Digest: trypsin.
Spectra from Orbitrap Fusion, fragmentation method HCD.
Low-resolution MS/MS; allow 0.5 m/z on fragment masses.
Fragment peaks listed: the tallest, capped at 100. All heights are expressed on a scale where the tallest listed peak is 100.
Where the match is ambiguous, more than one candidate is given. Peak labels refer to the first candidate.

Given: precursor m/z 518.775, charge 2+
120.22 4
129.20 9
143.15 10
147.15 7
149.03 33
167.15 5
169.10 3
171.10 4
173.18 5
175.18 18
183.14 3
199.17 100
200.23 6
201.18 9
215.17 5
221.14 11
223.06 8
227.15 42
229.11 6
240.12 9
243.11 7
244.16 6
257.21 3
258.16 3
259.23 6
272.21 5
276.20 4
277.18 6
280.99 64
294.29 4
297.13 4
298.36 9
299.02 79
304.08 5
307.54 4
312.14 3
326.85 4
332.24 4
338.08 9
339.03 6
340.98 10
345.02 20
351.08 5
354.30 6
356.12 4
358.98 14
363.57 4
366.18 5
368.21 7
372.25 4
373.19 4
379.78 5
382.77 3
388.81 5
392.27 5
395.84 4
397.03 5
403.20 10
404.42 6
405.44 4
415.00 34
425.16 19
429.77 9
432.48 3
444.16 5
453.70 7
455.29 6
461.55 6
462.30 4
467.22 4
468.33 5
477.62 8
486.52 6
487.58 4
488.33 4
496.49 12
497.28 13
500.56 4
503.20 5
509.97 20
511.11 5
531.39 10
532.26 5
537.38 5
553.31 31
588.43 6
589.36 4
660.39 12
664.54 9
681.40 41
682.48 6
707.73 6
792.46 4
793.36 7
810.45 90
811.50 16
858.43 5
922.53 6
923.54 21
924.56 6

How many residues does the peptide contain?
Residue count: 8.

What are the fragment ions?
175.18 (y1); 199.17 (a2); 227.15 (b2); 425.16 (y3); 509.97 (prec-H2O^2); 553.31 (y4); 681.40 (y5); 792.46 (y6-H2O); 793.36 (y6-NH3); 810.45 (y6); 811.50 (y6 M+1); 923.54 (y7); 924.56 (y7 M+1)

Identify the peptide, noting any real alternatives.
LLEQQSYR
Estimated probability: 0.99